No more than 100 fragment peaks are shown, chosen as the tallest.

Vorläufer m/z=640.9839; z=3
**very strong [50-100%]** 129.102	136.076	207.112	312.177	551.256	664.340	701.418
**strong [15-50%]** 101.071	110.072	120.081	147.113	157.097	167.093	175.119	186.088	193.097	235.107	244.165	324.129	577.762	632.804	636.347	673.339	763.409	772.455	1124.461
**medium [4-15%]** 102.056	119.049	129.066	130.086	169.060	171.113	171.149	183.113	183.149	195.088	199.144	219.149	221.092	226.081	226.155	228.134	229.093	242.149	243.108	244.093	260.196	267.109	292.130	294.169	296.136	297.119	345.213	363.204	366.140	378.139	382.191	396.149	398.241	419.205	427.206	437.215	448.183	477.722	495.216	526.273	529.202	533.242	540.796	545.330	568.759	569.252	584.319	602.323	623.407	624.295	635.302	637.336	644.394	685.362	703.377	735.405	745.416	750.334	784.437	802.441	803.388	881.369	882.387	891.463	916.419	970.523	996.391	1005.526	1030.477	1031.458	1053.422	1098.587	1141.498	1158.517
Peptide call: H(+57.02)ELNIVQNNEFVDHR (favoured); (+57.02)-HELNIVQNNEFVDHR (outside chance)
Too few site-determining ions to place the modification firmly.
Neutral mass: 1919.930 Da
Labelled peaks, assuming the first:
y2 312.177
b5 664.340
b4 551.256
a1 167.093
y1 175.119
imm H 110.072
imm Q 101.071
b6 763.409
b2 324.129
y5 673.339
imm F 120.081
a5 636.347
b3 437.215
y4 526.273
b3-H2O 419.205
y8 1030.477
y3 427.206
y9-NH3 1141.498
y9 1158.517
p-NH3(3+) 635.302
b7 891.463
y7 916.419
b4-H2O 533.242
a2 296.136
b8 1005.526
y2-H2O 294.169
imm E 102.056

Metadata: Protease used: trypsin. Acquisition: HCD on Q Exactive HF.